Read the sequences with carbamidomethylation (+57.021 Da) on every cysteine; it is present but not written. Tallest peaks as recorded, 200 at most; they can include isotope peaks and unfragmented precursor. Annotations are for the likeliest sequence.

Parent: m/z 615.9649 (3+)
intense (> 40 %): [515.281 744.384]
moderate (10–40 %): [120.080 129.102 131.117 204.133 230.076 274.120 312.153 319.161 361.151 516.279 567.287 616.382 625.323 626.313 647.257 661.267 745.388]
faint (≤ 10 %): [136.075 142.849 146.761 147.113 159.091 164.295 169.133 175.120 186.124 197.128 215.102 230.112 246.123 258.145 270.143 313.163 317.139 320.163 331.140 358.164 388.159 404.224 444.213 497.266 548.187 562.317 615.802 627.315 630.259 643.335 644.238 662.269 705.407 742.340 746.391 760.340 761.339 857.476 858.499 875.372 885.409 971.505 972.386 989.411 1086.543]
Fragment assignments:
129.102 y1-H2O
147.113 y1
159.091 W immonium
169.133 int PV-CO
186.124 y2-H2O
197.128 int PV
204.133 y2
215.102 int VD
230.076 int DN
230.112 int TQ
246.123 a2
258.145 y5^2
274.120 b2
312.153 int PVD
313.163 y6-H2O^2
319.161 y3
320.163 y3 isotope
361.151 b3
388.159 int SWN
497.266 y5-H2O
515.281 y5
516.279 y5 isotope
548.187 int CSWN
625.323 y6-H2O
626.313 y6-NH3
627.315 y6-NH3 isotope
643.335 y6
644.238 b5-NH3
661.267 b5
662.269 b5 isotope
742.340 b6-H2O
744.384 y7
745.388 y7 isotope
746.391 y7 2nd isotope
760.340 b6
761.339 b6 isotope
857.476 y8
875.372 b7
971.505 y9
972.386 b8-NH3
989.411 b8
1086.543 y10
Putative peptide: ICSWNVDNLTQPVDGK
Probability correct: 99%
PTMs: only the fixed ones | Elemental formula: C79H124N22O27S | Precursor error: +0.1 ppm | Matched intensity: 77% | Organism: Caenorhabditis elegans | Measured neutral mass: 1844.873 Da | Order taken from the database: I1-C2, W4-N5, P12-V13

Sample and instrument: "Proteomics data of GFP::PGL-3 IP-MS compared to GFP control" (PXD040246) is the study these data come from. The material is from Caenorhabditis elegans. Recorded for this sample: material: embryos; treatment: heat stress (26 °C); extract: GFP-Trap immunoprecipitation. Enzyme used for proteolysis: trypsin. Instrument and fragmentation method: Orbitrap Exploris 480, HCD.